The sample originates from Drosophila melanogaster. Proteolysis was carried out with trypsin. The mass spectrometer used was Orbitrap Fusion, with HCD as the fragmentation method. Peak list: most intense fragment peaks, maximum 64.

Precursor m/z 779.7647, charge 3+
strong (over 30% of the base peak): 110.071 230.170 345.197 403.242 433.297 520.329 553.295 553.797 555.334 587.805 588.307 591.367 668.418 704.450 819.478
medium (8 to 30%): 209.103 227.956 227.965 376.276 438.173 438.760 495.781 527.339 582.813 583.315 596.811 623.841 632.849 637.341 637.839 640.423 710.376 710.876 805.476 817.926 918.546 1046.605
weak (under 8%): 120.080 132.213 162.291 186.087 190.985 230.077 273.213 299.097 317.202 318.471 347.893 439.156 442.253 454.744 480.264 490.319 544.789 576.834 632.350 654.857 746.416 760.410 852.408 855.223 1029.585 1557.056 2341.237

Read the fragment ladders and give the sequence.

The precursor at m/z 779.7647 with charge 3+ has a neutral mass of 2336.272 Da.

y ladder, starting at 19.018 for water plus a proton, read from the C-terminus:
y1 376.276: +357.258 = K(+229.16)
y2 433.297: +57.021 = G
y3 520.329: +87.032 = S
y4 591.367: +71.038 = A
y5 704.450: +113.083 = L/I
y6 819.478: +115.028 = D
y7 918.546: +99.068 = V
y8 1046.605: +128.059 = Q
Spacing between the final y ion and MH+: 1290.67 = residues left unassigned

b series | from N-terminus | start H+ (1.007):
b1 345.197: +344.190 = D with the terminal +229.16
b2 442.253: +97.056 = P
b3 555.334: +113.081 = L/I
b4 668.418: +113.084 = L/I
b5 805.476: +137.058 = H

Given the precursor mass, the b ion at 805.476 and the y ion at 1046.605 break bonds that are 486.21 apart: residues left unassigned

These singly charged ions give only part of the sequence: (+229.16)-DPLLH[gap 486.21]QVDLASGK(+229.16). L is written for L/I.

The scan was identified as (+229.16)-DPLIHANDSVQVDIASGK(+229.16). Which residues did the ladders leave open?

486.21: ANDSV, 486.207 by calculation
Whole peptide: calculated 2336.274 Da, measured 2336.272.

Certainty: 0.99
Assignments: 110.07 = imm H; 186.09 = int(AN); 209.10 = int(HA); 230.08 = int(ND); 230.17 = intact tag; 317.20 = a1; 345.20 = b1; 376.28 = y1; 403.24 = b5^2+; 433.30 = y2; 438.17 = int(HAND); 438.76 = b6^2+; 442.25 = b2; 495.78 = b7^2+; 520.33 = y3; 527.34 = a3; 553.30 = b8^2+; 553.80 = b8^2+ iso1; 555.33 = b3; 587.81 = b9-H2O^2+; 588.31 = b9-H2O^2+ iso1; 591.37 = y4; 596.81 = b9^2+; 637.34 = b10-H2O^2+; 637.84 = b10-H2O^2+ iso1; 640.42 = a4; 668.42 = b4; 704.45 = y5; 710.38 = b11^2+; 805.48 = b5; 819.48 = y6; 918.55 = y7; 1029.59 = y8-NH3; 1046.61 = y8